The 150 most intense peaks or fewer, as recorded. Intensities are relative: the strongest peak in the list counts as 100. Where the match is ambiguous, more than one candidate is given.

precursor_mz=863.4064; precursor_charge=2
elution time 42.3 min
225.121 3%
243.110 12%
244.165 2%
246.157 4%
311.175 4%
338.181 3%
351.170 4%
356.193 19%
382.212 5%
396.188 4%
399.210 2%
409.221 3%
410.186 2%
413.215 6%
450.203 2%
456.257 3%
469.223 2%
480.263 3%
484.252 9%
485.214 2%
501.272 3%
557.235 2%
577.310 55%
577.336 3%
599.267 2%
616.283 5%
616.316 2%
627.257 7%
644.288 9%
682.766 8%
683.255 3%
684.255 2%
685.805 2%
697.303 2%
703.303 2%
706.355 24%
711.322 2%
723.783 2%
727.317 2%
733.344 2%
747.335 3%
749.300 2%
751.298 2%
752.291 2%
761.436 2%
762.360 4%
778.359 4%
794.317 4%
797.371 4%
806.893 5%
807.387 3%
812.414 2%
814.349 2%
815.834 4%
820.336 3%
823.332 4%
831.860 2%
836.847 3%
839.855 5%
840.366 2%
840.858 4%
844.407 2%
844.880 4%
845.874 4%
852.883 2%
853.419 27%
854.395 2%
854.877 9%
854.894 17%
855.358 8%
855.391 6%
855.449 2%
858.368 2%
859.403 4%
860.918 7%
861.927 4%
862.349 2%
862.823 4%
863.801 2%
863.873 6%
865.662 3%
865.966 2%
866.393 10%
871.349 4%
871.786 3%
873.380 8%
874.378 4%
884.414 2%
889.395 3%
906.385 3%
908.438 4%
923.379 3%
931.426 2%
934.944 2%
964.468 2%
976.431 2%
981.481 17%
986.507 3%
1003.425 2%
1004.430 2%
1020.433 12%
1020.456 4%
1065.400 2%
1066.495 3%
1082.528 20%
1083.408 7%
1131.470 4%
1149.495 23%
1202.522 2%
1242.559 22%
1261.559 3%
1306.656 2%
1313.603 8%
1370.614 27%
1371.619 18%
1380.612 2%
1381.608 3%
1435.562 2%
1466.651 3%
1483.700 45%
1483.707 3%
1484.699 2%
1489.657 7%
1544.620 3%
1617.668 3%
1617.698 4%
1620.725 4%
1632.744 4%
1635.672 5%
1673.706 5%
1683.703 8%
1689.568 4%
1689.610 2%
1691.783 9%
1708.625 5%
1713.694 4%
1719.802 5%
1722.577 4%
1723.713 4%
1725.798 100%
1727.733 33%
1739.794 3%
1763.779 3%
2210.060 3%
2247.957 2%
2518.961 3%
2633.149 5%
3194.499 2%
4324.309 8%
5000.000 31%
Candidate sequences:
- NQIGAC(cam)TQFEPAYAR (99%)
Precursor error: +2.4 ppm | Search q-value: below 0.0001 | Neutral mass: 1724.798 Da | Order taken from the database: N1-Q2, A14-R15
Labelled peaks:
- 246.157: y2
- 409.221: y3
- 480.263: y4
- 577.310: y5
- 706.355: y6
- 853.419: y7
- 981.481: y8
- 1082.528: y9
- 1242.559: y10
- 1313.603: y11
- 1370.614: y12
- 685.805: y12++
- 1483.700: y13
- 243.110: b2
- 356.193: b3
- 413.215: b4
- 484.252: b5
- 644.288: b6
- 873.380: b8
- 1020.456: b9
- 1149.495: b10
- 964.468: y8-NH3
- 733.344: y13-H2O++
- 797.371: y14-H2O++
- 338.181: b3-H2O
- 396.188: b4-NH3
- 627.257: b6-NH3
- 727.317: b7-H2O
- 1003.425: b9-NH3
- 456.257: a5
- 854.395: precursor-H2O++
- 854.894: precursor-NH3++
- 1725.798: precursor
- 855.391: precursor-NH3++ isotope
- 874.378: b8 isotope
- 1004.430: b9-NH3 isotope
- 1371.619: y12 isotope
- 1484.699: y13 isotope

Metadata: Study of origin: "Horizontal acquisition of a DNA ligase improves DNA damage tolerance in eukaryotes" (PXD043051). The sample was obtained from Adineta vaga. Sample conditions: material: whole animal soluble protein extract. Proteolytic enzyme: trypsin. Mass spectrometer used: timsTOF Pro.